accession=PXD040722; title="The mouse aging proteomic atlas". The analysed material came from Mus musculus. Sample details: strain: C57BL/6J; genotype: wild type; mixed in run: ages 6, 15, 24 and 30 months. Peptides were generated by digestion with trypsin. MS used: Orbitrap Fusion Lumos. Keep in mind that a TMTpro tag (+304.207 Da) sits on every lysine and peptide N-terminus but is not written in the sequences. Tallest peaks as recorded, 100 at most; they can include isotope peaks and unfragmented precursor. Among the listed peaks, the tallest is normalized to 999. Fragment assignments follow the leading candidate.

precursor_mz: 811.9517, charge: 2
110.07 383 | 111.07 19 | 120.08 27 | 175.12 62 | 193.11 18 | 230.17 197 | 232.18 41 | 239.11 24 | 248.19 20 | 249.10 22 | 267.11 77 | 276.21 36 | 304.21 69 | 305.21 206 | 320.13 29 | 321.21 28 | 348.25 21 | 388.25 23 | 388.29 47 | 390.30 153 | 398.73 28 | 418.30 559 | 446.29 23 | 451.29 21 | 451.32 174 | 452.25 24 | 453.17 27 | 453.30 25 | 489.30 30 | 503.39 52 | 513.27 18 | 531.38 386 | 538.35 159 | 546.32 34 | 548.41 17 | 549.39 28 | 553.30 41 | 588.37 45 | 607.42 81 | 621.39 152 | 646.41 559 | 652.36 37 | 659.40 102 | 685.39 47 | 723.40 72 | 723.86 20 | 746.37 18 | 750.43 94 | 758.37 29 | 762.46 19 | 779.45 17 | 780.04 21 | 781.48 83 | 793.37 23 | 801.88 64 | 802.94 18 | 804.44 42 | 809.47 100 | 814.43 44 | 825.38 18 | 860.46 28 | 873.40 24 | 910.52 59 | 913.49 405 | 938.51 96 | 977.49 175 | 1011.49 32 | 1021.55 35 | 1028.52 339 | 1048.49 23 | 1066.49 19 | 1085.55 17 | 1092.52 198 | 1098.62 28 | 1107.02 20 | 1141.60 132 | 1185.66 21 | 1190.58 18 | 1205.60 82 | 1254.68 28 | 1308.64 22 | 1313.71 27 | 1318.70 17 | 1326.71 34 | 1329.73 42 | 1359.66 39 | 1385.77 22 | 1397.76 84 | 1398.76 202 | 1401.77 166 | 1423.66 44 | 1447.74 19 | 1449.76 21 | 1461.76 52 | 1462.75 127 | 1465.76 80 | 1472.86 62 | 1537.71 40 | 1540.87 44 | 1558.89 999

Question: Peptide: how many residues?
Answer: Residues: 8.

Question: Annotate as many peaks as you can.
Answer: 451.32 y1, 538.35 y2, 685.39 y3, 814.43 y4, 977.49 y5, 1092.52 y6, 1205.60 y7, 418.30 b1, 531.38 b2, 646.41 b3, 809.47 b4, 938.51 b5, 1085.55 b6, 621.39 y3-CH4SO, 750.43 y4-CH4SO, 913.49 y5-CH4SO, 1028.52 y6-CH4SO, 1141.60 y7-CH4SO, 1021.55 b6-CH4SO, 390.30 a1, 503.39 a2, 781.48 a4, 910.52 a5, 802.94 prec-H2O++, 305.21 tag ion

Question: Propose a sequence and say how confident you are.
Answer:
1. LIN(+0.98)YEM(+15.99)SK (prob. 0.99)